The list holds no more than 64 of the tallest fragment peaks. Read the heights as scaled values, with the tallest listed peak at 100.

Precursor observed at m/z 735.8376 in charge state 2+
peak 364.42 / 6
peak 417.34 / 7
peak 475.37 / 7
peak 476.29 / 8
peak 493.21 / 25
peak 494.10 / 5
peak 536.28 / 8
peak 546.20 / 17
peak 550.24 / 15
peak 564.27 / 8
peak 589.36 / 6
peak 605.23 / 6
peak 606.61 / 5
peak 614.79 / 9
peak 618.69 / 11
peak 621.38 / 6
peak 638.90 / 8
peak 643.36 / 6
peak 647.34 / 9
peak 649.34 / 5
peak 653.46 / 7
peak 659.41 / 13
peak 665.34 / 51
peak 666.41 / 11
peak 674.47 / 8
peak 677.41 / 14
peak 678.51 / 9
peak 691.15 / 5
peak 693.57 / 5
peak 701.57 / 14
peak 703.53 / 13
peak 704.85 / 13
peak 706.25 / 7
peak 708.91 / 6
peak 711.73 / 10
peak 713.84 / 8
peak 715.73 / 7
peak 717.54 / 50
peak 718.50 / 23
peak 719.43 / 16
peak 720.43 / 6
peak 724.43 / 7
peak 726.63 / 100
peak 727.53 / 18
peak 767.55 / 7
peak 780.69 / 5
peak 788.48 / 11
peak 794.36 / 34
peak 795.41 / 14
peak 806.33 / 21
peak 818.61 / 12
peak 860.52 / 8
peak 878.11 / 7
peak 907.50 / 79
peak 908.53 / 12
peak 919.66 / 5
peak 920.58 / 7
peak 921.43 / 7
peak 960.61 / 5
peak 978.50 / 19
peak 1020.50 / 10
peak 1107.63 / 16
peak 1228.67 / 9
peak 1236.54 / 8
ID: TYVEGDM[Oxidation]FLHSR
Match probability: 0.80
Neutral mass: 1469.661 Da
Fragment ions: 364.42 b3 | 475.37 b4-H2O | 493.21 b4 | 494.10 b4 isotope | 550.24 b5 | 647.34 b6-H2O | 659.41 y5 | 665.34 b6 | 666.41 b6 isotope | 726.63 prec-H2O++ | 788.48 y6-H2O | 794.36 b7-H2O | 795.41 b7-H2O isotope | 806.33 y6 | 921.43 y7 | 960.61 y8-H2O | 978.50 y8 | 1107.63 y9

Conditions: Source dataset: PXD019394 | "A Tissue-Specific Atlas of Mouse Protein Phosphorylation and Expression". The biological material was derived from Mus musculus. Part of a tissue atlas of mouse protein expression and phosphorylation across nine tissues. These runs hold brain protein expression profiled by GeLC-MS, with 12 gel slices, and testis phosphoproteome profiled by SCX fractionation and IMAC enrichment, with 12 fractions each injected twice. Sample conditions: run type: fraction series; material: brain; extract: whole proteome, in-gel tryptic digest; fraction: 1. The proteins were cleaved with trypsin. Instrument: LTQ Orbitrap, CID. Fragment masses are of low resolution, good to about 0.5 m/z.